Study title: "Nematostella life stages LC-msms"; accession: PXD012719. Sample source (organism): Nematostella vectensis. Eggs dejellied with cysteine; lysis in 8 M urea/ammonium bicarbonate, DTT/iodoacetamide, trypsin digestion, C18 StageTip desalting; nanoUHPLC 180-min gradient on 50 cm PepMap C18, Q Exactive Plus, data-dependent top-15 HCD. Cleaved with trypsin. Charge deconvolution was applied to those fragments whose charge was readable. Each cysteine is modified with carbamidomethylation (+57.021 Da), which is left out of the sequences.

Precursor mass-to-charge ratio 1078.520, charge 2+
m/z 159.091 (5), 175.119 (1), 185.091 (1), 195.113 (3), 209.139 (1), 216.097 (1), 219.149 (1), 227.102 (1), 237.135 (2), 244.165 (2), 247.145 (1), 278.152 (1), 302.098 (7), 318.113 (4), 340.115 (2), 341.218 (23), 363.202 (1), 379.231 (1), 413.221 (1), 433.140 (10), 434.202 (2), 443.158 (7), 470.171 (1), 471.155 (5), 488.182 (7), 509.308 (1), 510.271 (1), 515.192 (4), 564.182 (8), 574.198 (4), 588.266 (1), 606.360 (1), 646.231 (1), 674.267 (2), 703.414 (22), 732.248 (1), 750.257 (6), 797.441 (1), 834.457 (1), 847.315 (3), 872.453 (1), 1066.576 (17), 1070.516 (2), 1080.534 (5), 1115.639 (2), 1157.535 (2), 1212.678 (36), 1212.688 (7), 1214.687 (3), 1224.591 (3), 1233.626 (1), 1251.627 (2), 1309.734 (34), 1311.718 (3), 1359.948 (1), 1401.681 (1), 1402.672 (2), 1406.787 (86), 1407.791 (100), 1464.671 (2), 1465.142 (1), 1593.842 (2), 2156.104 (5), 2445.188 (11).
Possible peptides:
1) DGEMMWPPPPIAMPPPAPPK	confident, 99%
Mods: none
Chemical formula: C100H150N22O25S3
Intensity explained: 75%
Observed mass: 2155.025 Da
Ion assignments:
  159.091 imm W
  195.113 internal-PP
  244.165 y2
  302.098 b3
  318.113 internal-GEM
  341.218 y3
  363.202 internal-PPPA
  413.221 internal-PIAM
  433.140 b4
  509.308 y5
  510.271 internal-PPIAM
  564.182 b5
  606.360 y6
  703.414 y7
  732.248 b6-H2O
  750.257 b6
  834.457 y8
  847.315 b7
  1115.639 y11
  1212.678 y12
  1309.734 y13
  1406.787 y14
  1407.791 y14 M+1